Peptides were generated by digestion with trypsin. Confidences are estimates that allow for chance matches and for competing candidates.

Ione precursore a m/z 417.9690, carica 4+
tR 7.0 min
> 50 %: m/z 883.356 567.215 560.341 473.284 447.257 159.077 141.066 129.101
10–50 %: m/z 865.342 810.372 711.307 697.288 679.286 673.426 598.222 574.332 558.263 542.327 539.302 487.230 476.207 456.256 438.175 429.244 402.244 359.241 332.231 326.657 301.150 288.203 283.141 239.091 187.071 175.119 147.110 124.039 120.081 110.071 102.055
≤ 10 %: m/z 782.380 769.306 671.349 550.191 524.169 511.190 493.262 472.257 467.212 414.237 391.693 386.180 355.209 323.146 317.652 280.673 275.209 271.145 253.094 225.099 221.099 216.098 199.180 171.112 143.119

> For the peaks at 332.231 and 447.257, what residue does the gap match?
The spacing of 115.026 matches asparagine (N) with deamidation, whose residue mass is 115.027.

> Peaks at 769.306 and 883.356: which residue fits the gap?
Between the peaks lies a gap of 114.050, matching asparagine (N), for which the residue mass is 114.043.

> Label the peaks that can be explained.
y1 (147.110) | y2 (275.209) | y3 (332.231) | y4 (447.257) | y5 (560.341) | y5²⁺ (280.673) | y6 (673.426) | b2 (187.071) | b8 (769.306) | b9 (883.356) | y4-H2O (429.244) | b9-H2O (865.342) | a2 (159.077) | internal-N[+0.9840]GK (301.150) | internal-IN[+0.9840]GK (414.237) | E immonium (102.055) | H immonium (110.071)

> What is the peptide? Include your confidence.
GEVSHDGSNLIIN[+0.9840]GKK
Chance of being right: 99%

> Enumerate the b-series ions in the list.
b2, b8 and b9.

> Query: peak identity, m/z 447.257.
The peak at m/z 447.257 is the ion y4, which here means the last 4 residues (NGKK), charge 1+.

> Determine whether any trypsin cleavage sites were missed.
1: after K15.

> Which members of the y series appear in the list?
y1, y2, y3, y4, y5 and y6.